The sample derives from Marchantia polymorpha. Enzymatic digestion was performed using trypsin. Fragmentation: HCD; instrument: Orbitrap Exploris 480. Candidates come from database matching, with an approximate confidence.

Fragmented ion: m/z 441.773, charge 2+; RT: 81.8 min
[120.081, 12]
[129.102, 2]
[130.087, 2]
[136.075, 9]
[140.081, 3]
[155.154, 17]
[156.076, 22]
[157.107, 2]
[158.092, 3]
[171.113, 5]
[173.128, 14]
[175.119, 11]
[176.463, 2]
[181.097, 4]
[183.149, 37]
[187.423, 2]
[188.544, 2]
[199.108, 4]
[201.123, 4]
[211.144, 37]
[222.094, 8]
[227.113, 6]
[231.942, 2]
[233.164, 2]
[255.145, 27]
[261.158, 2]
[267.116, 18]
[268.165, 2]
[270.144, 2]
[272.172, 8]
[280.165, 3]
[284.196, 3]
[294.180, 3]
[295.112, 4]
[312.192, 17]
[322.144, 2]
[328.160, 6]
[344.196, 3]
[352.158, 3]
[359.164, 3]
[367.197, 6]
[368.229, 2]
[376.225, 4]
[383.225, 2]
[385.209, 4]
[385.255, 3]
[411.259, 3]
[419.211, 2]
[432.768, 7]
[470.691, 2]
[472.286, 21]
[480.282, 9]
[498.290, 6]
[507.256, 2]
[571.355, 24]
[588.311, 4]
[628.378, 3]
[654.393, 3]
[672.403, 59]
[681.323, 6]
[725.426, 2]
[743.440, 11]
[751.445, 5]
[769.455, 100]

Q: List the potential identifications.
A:
1. LPTVSPLR, fairly confident, 95%

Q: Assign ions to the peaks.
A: y7 = 769.455 | y6 = 672.403 | a2 = 183.149 | b2 = 211.144 | y5 = 571.355 | y4 = 472.286 | b3 = 312.192 | TV-28 internal = 173.128 | y1 = 175.119 | b5-18 = 480.282 | p-18^2+ = 432.768 | b5 = 498.290 | y7-18 = 751.445 | PT-28 internal = 171.113 | y7-18^2+ = 376.225 | PT internal = 199.108 | TV internal = 201.123 | PT-18 internal = 181.097 | PTVS internal = 385.209 | b3-18 = 294.180 | a3 = 284.196 | b4 = 411.259 | y1-17 = 158.092 | y6-18 = 654.393 | y3 = 385.255 | y1-18 = 157.107 | y3-17 = 368.229

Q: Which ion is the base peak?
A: At m/z 769.455: y7, corresponding to the last 7 residues (PTVSPLR), charge 1+.

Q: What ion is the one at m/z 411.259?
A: The signal at m/z 411.259 is annotated b4: the first 4 residues (LPTV), charge 1+.

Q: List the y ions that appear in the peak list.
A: y1, y3, y4, y5, y6 and y7.